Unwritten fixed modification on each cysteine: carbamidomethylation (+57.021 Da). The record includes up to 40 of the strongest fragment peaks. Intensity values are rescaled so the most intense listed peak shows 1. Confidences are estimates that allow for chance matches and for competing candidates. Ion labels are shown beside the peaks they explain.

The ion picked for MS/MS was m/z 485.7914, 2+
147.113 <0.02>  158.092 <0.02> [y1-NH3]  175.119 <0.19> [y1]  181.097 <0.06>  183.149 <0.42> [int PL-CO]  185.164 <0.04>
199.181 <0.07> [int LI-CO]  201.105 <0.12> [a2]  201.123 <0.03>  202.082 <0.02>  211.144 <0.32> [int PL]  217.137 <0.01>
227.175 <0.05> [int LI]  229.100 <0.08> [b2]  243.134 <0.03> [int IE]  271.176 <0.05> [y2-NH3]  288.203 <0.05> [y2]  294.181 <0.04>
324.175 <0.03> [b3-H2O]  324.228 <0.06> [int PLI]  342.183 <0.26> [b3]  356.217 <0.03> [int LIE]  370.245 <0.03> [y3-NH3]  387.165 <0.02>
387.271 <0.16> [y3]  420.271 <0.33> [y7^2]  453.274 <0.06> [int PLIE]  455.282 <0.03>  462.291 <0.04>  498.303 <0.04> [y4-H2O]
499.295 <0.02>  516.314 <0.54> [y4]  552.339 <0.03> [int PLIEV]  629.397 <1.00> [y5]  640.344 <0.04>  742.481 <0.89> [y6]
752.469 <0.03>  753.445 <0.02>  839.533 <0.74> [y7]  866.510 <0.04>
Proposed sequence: MPLIEVIR
Estimated confidence: firm, 99%
Monoisotopic mass: 969.5681 Da
Error: +0.1 ppm
Bond coverage: 7 of 7
From protein: enoyl-CoA hydratase (B9G79_09875, A0A1Z3N8R3)
Residues: 463-470
Precursor neutral mass: 969.568 Da
Residues the ladder does not order: none

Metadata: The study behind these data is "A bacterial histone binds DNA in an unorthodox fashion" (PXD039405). Sample details: organism: Bdellovibrio bacteriovorus; material: cells; extract: whole cell extract; method: Q Exactive, HCD, 120 min gradient. Peptides were produced with trypsin as the protease. MS2 fragmentation method: HCD.